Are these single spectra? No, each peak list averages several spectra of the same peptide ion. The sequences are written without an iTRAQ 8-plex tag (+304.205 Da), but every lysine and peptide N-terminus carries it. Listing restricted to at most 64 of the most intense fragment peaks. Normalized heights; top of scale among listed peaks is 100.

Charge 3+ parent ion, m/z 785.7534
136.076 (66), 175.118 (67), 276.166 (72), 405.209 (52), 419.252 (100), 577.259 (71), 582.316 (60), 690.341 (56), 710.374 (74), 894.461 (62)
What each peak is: 419.252 (b1); 710.374 (b3); 276.166 (y2); 577.259 (y5); 175.118 (y1); 136.076 (imm Y); 894.461 (b5-H2O); 582.316 (b2); 690.341 (y6); 405.209 (y3)
Assignment: NYQTTVSQVVQLLGDETR
Probability correct: 90%
PTMs: only the fixed ones
Matched intensity: 100%
Bonds covered: 8 of 17
Order not fixed by the main ion series: T4-L12, G14-D15

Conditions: Sample: Arabidopsis thaliana. The fragments were produced by HCD.